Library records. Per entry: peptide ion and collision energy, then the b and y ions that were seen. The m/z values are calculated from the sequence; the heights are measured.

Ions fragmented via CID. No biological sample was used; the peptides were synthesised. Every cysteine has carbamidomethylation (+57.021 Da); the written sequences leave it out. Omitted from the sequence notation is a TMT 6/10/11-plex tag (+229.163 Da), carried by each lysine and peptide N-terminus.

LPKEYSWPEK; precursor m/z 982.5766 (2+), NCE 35
343.254 6 b1
376.276 8 y1
584.298 2 y7 2+
602.371 26 y3
681.895 2 b7 2+
788.450 7 y4
794.942 3 b9 2+
797.565 3 b3
811.453 100 y9 2+
875.482 5 y5
926.608 8 b4
1038.546 8 y6
1089.671 3 b5
1167.588 3 y7
1176.703 6 b6
1362.782 15 b7
1588.878 7 b9
1621.899 22 y9

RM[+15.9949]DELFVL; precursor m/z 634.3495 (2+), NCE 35
389.192 13 b4 2+
445.734 7 b5 2+
519.268 100 b6 2+
568.802 87 b7 2+
648.334 20 b3
1037.529 13 b6

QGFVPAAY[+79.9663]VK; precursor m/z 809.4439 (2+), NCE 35
358.229 8 b1
376.276 11 y1
415.250 8 b2
475.344 4 y2
479.254 1 y6 2+
562.319 40 b3
661.387 84 b4
718.374 4 y3
758.440 2 b5
789.411 9 y4
829.477 7 b6
860.448 8 y5
900.514 5 b7
957.501 100 y6
1056.569 12 y7
1143.544 3 b8
1203.638 3 y8
1242.612 7 b9
1260.659 9 y9

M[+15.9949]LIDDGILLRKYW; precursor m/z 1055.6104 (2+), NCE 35
639.400 27 y8 2+
696.914 36 y9 2+
718.401 18 b4
833.428 45 b5
867.511 27 y12 2+
872.034 9 b11 2+
881.519 9 y4
953.565 55 b12 2+
994.604 9 y5
1277.793 100 y8
1392.820 36 y9

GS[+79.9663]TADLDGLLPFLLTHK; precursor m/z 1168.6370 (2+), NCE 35
376.276 13 y1
454.190 3 b2
513.335 11 y2
555.238 5 b3
614.382 10 y3
626.275 2 b4
655.924 2 y9 2+
684.434 5 y10 2+
727.466 18 y4
741.302 24 b5
741.948 12 y11 2+
798.490 1 y12 2+
840.550 9 y5
854.386 17 b6
856.003 12 y13 2+
891.522 5 y14 2+
942.046 5 y15 2+
969.413 51 b7
981.003 33 b16 2+
987.619 13 y6
1025.545 15 y16 2+
1026.434 11 b8
1084.672 81 y7
1139.518 49 b9
1197.756 29 y8
1252.602 20 b10
1310.840 3 y9
1349.655 9 b11
1367.861 100 y10
1482.888 7 y11
1496.724 2 b12
1595.972 36 y12
1609.808 4 b13
1710.999 7 y13
1722.892 3 b14
1782.036 2 y14
1883.084 4 y15
1960.998 1 b16

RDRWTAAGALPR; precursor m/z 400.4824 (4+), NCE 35
136.589 2 y2 2+
175.119 14 y1
193.132 6 y3 2+
219.805 2 b3 3+
228.650 1 y4 2+
251.153 8 b2 2+
257.161 2 y5 2+
272.172 100 y2
281.831 2 b4 3+
292.679 2 y6 2+
315.514 18 b5 3+
329.203 3 b3 2+
339.193 30 b6 3+
362.872 54 b7 3+
366.877 1 y10 3+
378.722 3 y8 2+
385.256 45 y3
386.271 12 b1
443.253 12 b10 3+
456.293 20 y4
471.761 2 y9 2+
472.767 5 b5 2+
475.604 2 b11 3+
501.298 3 b2
508.285 18 b6 2+
513.314 46 y5
543.804 24 b7 2+
549.812 9 y10 2+
572.315 41 b8 2+
584.352 16 y6
607.833 88 b9 2+
655.389 5 y7
664.375 6 b10 2+
756.436 1 y8

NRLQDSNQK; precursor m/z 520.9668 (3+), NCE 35
250.661 4 b2 2+
307.203 2 b3 2+
309.692 2 y3 2+
344.213 3 b1
353.208 2 y4 2+
371.232 7 b4 2+
376.276 23 y1
428.746 100 b5 2+
472.262 11 b6 2+
474.751 4 y6 2+
500.314 39 b2
504.334 21 y2
529.283 5 b7 2+
531.293 2 y7 2+
593.312 14 b8 2+
609.344 3 y8 2+
613.398 3 b3
618.377 10 y3
705.409 67 y4
741.457 2 b4
820.436 4 y5
856.484 7 b5
943.516 1 b6
948.495 1 y6
1061.579 1 y7

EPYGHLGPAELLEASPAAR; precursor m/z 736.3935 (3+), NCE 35
317.193 1 y3
359.213 11 b1
407.208 1 b5 2+
407.725 55 y8 2+
414.246 22 y4
456.266 3 b2
464.267 17 y9 2+
501.278 32 y5
528.788 4 y10 2+
540.787 5 b8 2+
564.306 5 y11 2+
572.315 44 y6
612.833 1 y12 2+
619.329 9 b3
641.344 100 y13 2+
676.350 33 b4
697.369 76 b11 2+
701.358 59 y7
753.911 30 b12 2+
766.415 6 y15 2+
794.926 3 y16 2+
813.409 39 b5
814.442 63 y8
853.951 42 b14 2+
876.457 3 y17 2+
897.467 23 b15 2+
924.984 8 y18 2+
926.493 22 b6
927.526 41 y9
945.994 3 b16 2+
981.512 9 b17 2+
983.515 16 b7
1017.031 6 b18 2+
1056.568 14 y10
1127.605 5 y11
1151.605 2 b9
1224.658 20 y12
1280.647 1 b10
1281.680 27 y13
1394.764 4 y14

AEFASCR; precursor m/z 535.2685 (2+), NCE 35
175.119 28 y1
247.113 2 y4 2+
301.207 31 b1
335.150 8 y2
385.169 3 y6 2+
422.182 11 y3
430.250 79 b2
493.219 25 y4
577.318 62 b3
640.287 81 y5
648.355 100 b4
735.387 73 b5
769.330 39 y6
895.418 37 b6